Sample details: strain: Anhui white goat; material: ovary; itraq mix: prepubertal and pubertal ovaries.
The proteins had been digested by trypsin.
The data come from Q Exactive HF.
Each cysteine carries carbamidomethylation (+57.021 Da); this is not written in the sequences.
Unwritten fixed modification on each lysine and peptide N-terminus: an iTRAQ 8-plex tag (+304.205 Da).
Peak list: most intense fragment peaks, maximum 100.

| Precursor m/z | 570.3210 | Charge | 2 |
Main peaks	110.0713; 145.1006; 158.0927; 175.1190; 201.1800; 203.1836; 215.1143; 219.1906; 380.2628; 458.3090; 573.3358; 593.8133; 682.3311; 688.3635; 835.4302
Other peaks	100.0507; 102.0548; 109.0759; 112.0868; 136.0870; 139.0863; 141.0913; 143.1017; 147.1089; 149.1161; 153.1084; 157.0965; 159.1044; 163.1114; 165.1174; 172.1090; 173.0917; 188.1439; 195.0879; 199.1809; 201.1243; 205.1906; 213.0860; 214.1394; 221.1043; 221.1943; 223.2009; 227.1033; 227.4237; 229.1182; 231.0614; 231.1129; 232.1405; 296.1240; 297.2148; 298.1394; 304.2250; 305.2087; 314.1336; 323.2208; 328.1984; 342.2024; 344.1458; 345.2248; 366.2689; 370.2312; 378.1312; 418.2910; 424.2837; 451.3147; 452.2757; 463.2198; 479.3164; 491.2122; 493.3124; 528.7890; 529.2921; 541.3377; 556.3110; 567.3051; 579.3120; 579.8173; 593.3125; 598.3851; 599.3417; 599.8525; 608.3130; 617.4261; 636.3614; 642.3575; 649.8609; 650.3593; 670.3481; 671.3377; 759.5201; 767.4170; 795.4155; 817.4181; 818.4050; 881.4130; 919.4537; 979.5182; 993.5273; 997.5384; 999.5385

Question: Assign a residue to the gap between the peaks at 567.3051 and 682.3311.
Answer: Gap: 115.0260 | Match: aspartate (D) | Residue mass: 115.0269

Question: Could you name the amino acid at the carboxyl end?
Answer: Arginine, symbol R.

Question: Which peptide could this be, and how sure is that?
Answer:
1. FN[Deamidated]DILGR [0.99]

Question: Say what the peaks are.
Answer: imm R-NH3 (112.0868), y1-NH3 (158.0927), y1 (175.1190), y2-NH3 (215.1143), y2 (232.1405), y3-NH3 (328.1984), internal DIL (342.2024), internal N[Deamidated]DI (344.1458), y3 (345.2248), a1 (424.2837), y4 (458.3090), y5-NH3 (556.3110), b2 (567.3051), y5 (573.3358), y6-H2O (670.3481), y6-NH3 (671.3377), b3 (682.3311), y6 (688.3635), b4 (795.4155)

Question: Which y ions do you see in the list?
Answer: y1, y2, y3, y4, y5 and y6.